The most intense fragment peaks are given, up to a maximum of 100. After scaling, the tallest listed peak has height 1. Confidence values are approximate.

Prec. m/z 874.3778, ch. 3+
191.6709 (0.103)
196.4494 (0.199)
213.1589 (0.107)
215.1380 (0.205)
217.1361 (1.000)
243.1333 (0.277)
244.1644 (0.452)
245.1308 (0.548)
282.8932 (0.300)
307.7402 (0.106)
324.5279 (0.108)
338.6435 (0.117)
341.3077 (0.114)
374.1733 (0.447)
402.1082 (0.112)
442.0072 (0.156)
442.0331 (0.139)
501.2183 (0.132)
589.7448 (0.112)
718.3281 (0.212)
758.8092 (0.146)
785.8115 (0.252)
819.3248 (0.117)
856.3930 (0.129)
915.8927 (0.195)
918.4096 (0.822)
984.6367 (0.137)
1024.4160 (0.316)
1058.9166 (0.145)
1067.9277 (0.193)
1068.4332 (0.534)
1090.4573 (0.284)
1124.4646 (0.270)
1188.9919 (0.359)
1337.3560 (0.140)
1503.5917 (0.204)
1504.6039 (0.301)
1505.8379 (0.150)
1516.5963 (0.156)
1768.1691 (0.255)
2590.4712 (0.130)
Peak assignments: {"y8": 918.4096, "y10": 1090.4573, "y14": 1516.5963, "y14++": 758.8092, "y17++": 915.8927, "y19++": 1024.4160, "y20++": 1067.9277, "y21++": 1124.4646, "y22++": 1188.9919, "b2": 245.1308, "b3": 374.1733, "y20-H2O++": 1058.9166, "a2": 217.1361, "int. LE-CO": 215.1380, "int. LE": 243.1333}
Matches:
1. MLELSGC[+57.0215]SQVDSSHGDPEETETGR, 0.90
Modifications: carbamidomethylation on C7
Monoisotopic mass: 2620.1017 Da
Precursor mass error: +3.8 ppm
Intensity explained: 53%
Bonds covered: 8 of 23
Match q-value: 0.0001
Organism: Sparus aurata
Order not shown by the fragments: M1-L2, G6-C7, S8-V10, D11-H14, G15-D16, P17-R24

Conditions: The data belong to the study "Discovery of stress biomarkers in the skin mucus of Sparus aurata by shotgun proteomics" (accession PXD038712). Sample organism: Sparus aurata. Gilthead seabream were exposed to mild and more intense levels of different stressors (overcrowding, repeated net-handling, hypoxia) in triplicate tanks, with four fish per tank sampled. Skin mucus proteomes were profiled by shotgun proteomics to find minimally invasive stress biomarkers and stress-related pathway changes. Conditions of this sample: material: skin mucus; treatment: repeated net-handling. Protein cleavage by trypsin. Instrument used: Q Exactive.